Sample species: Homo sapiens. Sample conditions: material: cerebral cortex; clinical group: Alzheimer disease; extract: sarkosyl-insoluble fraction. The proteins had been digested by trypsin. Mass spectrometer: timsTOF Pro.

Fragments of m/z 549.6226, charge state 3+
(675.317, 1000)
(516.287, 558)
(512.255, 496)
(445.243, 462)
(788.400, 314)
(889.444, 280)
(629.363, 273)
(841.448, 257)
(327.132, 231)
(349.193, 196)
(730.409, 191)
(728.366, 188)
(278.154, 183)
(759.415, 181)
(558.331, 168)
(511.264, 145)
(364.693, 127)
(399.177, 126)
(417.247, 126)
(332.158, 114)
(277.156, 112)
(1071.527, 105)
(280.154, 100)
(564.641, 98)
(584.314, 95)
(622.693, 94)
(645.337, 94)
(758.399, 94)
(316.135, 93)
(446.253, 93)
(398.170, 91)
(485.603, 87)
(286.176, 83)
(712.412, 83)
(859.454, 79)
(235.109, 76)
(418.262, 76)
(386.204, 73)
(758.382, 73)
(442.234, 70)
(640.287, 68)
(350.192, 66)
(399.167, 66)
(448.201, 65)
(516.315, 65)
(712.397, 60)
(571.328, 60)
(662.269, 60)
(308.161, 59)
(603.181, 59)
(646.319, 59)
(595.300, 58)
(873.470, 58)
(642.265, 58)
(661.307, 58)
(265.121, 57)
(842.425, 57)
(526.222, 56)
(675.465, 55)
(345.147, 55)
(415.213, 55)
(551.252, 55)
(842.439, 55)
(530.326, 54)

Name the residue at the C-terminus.
Lysine (K)

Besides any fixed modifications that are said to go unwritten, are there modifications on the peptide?
None.

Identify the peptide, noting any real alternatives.
IPAYLAETLYYAMK
Certainty: firm, 99%

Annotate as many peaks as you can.
235.109 [int. AY]; 277.156 [int. YL]; 278.154 [y2]; 327.132 [int. YY]; 332.158 [y3-NH3]; 349.193 [y3]; 398.170 [int. YYA]; 417.247 [a4]; 445.243 [b4]; 512.255 [y4]; 558.331 [b5]; 629.363 [b6]; 675.317 [y5]; 730.409 [a7]; 758.382 [y13-H2O 2+]; 758.399 [b7]; 788.400 [y6]; 841.448 [b8-H2O]; 859.454 [b8]; 889.444 [y7]; 1071.527 [y9-H2O]

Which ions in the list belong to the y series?
y2, y3, y4, y5, y6 and y7.

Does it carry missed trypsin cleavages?
There are none.

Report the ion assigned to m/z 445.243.
Ion: b4. m/z: 445.243. Corresponds to the first 4 residues (IPAY), charge 1+.

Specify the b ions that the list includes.
b4, b5, b6, b7 and b8.